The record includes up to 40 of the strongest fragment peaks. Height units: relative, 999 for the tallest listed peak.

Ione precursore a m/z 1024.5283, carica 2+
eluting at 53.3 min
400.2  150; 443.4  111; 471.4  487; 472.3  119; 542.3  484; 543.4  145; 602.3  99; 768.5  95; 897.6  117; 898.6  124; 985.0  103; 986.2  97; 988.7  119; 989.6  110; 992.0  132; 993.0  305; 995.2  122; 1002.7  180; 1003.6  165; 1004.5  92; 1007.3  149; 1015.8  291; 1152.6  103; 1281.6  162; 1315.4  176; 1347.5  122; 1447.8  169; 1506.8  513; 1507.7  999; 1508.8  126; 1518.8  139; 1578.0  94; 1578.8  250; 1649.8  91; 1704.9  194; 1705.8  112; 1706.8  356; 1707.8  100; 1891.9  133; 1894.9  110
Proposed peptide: (tmt)-LGAAPEEESAYVAGEK(ac)R
Est. probability: 99%
Not ruled out: none
Elemental formula: C86[13C]4H143N22[15N]O31
Explained intensity: 32%
Cleavages seen: 7 of 16
Neutral mass: 2047.042 Da
Ions assigned:
400.2  150 b2; 443.4  111 a3; 471.4  487 b3; 472.3  119 b3 M+1; 542.3  484 b4; 543.4  145 b4 M+1; 602.3  99 y5; 768.5  95 b6; 897.6  117 b7; 898.6  124 ?; 985.0  103 ?; 986.2  97 ?; 988.7  119 ?; 989.6  110 ?; 992.0  132 ?; 993.0  305 ?; 995.2  122 ?; 1002.7  180 ?; 1003.6  165 ?; 1004.5  92 ?; 1007.3  149 ?; 1015.8  291 ?; 1152.6  103 ?; 1281.6  162 ?; 1315.4  176 ?; 1347.5  122 b11; 1447.8  169 ?; 1506.8  513 y13; 1507.7  999 ?; 1508.8  126 ?; 1518.8  139 ?; 1578.0  94 ?; 1578.8  250 ?; 1649.8  91 ?; 1704.9  194 ?; 1705.8  112 ?; 1706.8  356 ?; 1707.8  100 ?; 1891.9  133 ?; 1894.9  110 ?

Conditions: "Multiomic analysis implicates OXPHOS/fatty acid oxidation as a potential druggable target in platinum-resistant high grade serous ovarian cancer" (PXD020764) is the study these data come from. The sample was obtained from Homo sapiens. Conditions of this sample: material: cells; health: high grade serous ovarian cancer; extract: acetyl-lysine peptide enrichment (acetylome); multiplexed conditions: cell line pairs (platinum-sensitive and resistant), carboplatin 8 h, 24 h or vehicle, plus bridge channel. Enzymatic digestion was performed using trypsin. Mass spectrometer Orbitrap Fusion, fragmentation CID. MS2 resolution: low (0.5 m/z tolerance).